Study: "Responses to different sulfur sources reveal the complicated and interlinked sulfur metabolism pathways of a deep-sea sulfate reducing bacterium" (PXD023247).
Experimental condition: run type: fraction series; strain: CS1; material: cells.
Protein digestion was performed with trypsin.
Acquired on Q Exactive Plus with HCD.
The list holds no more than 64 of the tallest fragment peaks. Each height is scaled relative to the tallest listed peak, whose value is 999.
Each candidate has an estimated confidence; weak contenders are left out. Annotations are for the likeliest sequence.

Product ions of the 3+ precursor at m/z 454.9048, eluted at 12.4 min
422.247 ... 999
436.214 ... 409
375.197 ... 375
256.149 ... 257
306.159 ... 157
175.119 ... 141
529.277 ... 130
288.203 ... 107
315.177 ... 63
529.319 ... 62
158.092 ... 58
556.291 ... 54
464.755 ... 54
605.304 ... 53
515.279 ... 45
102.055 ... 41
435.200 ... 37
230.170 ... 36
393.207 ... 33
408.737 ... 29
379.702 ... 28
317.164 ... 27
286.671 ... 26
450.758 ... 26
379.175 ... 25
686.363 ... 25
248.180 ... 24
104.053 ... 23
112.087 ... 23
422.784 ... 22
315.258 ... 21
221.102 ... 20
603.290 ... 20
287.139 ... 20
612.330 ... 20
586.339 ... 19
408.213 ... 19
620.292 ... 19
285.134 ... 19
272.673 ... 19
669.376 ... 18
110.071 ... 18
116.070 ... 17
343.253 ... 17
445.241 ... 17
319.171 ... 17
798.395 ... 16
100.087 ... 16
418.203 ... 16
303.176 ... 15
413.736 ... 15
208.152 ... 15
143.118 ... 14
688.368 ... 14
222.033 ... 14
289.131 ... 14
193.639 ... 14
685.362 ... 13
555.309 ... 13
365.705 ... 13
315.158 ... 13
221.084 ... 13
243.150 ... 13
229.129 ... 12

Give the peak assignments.
175.119 y1 +R, 306.159 y2 +M, 435.200 y3 +E, 605.304 y5 +GL, 193.639 b1(2+) +[TMT6plex]-R, 286.671 b3(2+) +GE, 379.702 b5(2+) +GE, 408.213 b6(2+) +G, 464.755 b7(2+) +L, 529.277 b8(2+) +E, 158.092 y1-NH3, 289.131 y2-NH3, 555.309 b3-NH3, 612.330 b4-NH3, 798.395 b6-NH3, 102.055 immonium E, 104.053 immonium M, 112.087 immonium R-NH3, 230.170 cleaved tag

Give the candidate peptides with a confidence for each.
[TMT6plex]-RGEGEGLEMR, near certain

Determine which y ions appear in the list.
y1, y2, y3 and y5.

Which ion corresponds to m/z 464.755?
At m/z 464.755 the ion is b7(2+), which denotes the first 7 residues (RGEGEGL), charge 2+.